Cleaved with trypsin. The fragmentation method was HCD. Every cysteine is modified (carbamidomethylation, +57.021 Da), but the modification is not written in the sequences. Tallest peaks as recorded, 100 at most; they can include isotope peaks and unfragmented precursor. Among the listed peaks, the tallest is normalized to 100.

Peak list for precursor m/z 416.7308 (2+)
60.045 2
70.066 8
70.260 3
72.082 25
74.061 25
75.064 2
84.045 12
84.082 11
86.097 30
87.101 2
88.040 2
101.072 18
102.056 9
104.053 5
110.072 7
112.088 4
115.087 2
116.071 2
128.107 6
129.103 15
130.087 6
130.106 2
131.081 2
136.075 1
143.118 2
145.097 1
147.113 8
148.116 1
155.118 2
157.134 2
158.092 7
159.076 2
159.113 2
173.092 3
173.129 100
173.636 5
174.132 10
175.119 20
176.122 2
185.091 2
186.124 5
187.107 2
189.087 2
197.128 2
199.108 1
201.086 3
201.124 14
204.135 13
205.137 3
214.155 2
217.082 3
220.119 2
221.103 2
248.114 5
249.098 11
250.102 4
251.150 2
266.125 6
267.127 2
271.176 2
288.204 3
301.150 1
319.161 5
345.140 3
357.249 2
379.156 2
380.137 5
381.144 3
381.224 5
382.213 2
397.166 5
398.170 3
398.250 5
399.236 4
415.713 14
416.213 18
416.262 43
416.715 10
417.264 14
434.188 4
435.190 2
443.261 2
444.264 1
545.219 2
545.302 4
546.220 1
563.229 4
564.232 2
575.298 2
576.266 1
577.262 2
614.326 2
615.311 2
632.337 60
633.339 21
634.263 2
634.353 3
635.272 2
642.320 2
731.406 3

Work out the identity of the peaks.
175.119 y1 +R, 288.204 y2 +L, 545.302 y4 +EQ, 632.337 y5 +S, 731.406 y6 +V, 201.124 b2 +TV, 158.092 y1-NH3, 271.176 y2-NH3, 398.250 y3-H2O, 399.236 y3-NH3, 614.326 y5-H2O, 615.311 y5-NH3, 74.061 a1, 173.129 a2, 159.113 internal-VS-CO, 187.107 internal-VS, 189.087 internal-SE-CO, 217.082 internal-SE, 345.140 internal-SEQ, 60.045 immonium S, 72.082 immonium V, 84.045 immonium E-H2O, 86.097 immonium L/I, 101.072 immonium Q, 102.056 immonium E, 112.088 immonium R-NH3, 75.064 a1 iso1, 87.101 immonium L/I iso1, 174.132 a2 iso1, 176.122 y1 iso1, 633.339 y5 iso1

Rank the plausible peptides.
TVSEQLR
Match confidence: highly likely, 95%
Probable second peptide in the scan: QHMLTAEDDGK, charge 3, m/z 415.53; its peaks: 147.113 y1, 204.135 y2, 266.125 b2, 319.161 y3, 397.166 b3, 434.188 y4, 563.229 y5